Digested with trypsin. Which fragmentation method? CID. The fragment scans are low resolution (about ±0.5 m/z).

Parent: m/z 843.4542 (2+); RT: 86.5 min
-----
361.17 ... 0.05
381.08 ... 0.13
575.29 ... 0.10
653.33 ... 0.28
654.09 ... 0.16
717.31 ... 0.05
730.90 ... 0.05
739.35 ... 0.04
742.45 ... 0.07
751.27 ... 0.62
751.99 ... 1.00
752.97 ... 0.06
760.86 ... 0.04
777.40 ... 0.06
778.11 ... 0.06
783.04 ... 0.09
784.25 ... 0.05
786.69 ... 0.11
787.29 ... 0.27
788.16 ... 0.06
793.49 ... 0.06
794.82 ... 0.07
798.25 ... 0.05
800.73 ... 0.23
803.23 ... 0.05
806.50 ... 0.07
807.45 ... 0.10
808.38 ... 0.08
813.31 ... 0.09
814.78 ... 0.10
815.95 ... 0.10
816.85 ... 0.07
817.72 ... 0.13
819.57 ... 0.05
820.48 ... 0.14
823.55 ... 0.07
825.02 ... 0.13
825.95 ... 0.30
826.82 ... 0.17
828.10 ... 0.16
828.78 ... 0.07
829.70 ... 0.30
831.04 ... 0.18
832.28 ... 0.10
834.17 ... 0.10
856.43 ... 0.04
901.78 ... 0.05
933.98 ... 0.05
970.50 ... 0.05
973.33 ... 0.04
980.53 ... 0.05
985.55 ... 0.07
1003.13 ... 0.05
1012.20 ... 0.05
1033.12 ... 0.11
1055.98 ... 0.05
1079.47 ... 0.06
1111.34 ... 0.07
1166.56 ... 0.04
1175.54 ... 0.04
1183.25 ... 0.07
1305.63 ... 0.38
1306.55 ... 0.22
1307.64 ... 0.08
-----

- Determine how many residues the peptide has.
  Residue count: 15.

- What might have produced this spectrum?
  (+42.01)-AAPVPEVEYLDVLTK
ID confidence: 98%

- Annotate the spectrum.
  - 361.17: y3
- 381.08: b4
- 575.29: y5
- 653.33: y11++
- 751.27: y13++
- 787.29: y14++
- 807.45: a8
- 970.50: a9
- 1079.47: y9
- 1111.34: b10
- 1305.63: y11
- 1306.55: y11 isotope

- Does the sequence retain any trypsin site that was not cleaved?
  None were missed.

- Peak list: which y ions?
  y3, y5, y9, y11, y13 and y14.